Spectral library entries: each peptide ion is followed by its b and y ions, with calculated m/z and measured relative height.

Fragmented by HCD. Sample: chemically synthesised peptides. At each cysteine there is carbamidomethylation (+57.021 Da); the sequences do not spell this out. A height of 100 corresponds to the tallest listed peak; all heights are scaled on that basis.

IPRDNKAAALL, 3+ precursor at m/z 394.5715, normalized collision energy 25
132.102, 63 y1
211.144, 2 b2
245.186, 6 y2
362.709, 3 b6^2
367.245, 1 b3
387.260, 1 y4
398.227, 10 b7^2
433.746, 20 b8^2
469.264, 100 b9^2
482.272, 4 b4
486.285, 2 y9^2
525.806, 76 b10^2
534.812, 89 y10^2
596.315, 3 b5
724.410, 6 b6
795.447, 6 b7
866.484, 5 b8
937.521, 14 b9

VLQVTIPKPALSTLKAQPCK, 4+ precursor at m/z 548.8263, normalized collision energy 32
147.113, 9 y1
213.160, 39 b2
307.143, 5 y2
341.218, 23 b3
366.197, 6 y6^2
404.196, 37 y3
422.739, 3 y7^2
438.580, 10 y12^3
440.287, 2 b4
473.263, 3 y8^2
481.278, 1 y13^3
513.629, 21 y14^3
516.779, 6 y9^2
532.255, 3 y4
541.334, 3 b5
551.324, 9 y15^3
573.321, 7 y10^2
585.006, 9 y16^3
603.292, 18 y5
608.840, 6 y11^2
618.029, 27 y17^3
657.366, 98 y12^2
660.715, 28 y18^3
698.410, 20 y19^3
721.413, 9 y13^2
731.387, 17 y6
769.940, 100 y14^2
826.482, 10 y15^2
844.471, 6 y7
877.006, 26 y16^2
926.540, 16 y17^2
945.519, 5 y8
1032.551, 9 y9
1145.635, 3 y10
1216.672, 1 y11
1313.725, 17 y12

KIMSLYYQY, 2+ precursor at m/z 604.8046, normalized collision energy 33
182.081, 74 y1
242.186, 4 b2
310.140, 17 y2
373.227, 10 b3
460.259, 4 b4
473.203, 4 y3
573.343, 34 b5
736.406, 100 b6
899.470, 30 b7
1027.528, 8 b8

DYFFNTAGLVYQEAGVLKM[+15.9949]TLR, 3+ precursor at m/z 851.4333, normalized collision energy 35
175.119, 11 y1
279.098, 100 b2
288.203, 3 y2
332.694, 1 y5^2
389.251, 6 y3
426.166, 37 b3
467.281, 1 y8^2
502.800, 3 y9^2
536.286, 7 y4
567.321, 2 y10^2
573.234, 3 b4
631.350, 5 y11^2
664.381, 8 y5
712.882, 17 y12^2
762.416, 13 y13^2
777.465, 9 y6
788.325, 1 b6
818.958, 4 y14^2
847.469, 18 y15^2
876.534, 3 y7
882.987, 13 y16^2
933.555, 18 y8
990.533, 11 y18^2
1004.592, 13 y9
1064.067, 6 y19^2
1133.635, 9 y10
1137.601, 2 y20^2
1261.693, 5 y11
1424.757, 4 y12
1523.825, 1 y13

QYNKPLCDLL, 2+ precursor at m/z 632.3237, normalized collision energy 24
132.102, 42 y1
245.186, 37 y2
292.129, 30 b2
360.213, 9 y3
406.172, 6 b3
452.721, 10 b7^2
486.763, 4 y8^2
510.234, 100 b8^2
520.244, 20 y4
534.267, 9 b4
566.776, 92 b9^2
568.294, 3 y9^2
730.380, 63 y6
744.404, 15 b6
858.475, 27 y7
904.435, 15 b7
972.518, 66 y8
1019.461, 60 b8
1132.546, 13 b9
1135.582, 13 y9

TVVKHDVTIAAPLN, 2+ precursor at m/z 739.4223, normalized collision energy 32
133.061, 9 y1
201.123, 9 b2
246.145, 16 y2
300.192, 3 b3
343.198, 100 y3
390.224, 1 b7^2
414.235, 16 y4
428.287, 1 b4
440.748, 5 b8^2
485.272, 1 y5
497.290, 5 b9^2
532.809, 9 b10^2
565.346, 1 b5
568.327, 9 b11^2
616.854, 4 b12^2
673.396, 1 b13^2
680.373, 7 b6
779.441, 7 b7
880.489, 6 b8
993.573, 6 b9
1064.610, 12 b10
1135.647, 31 b11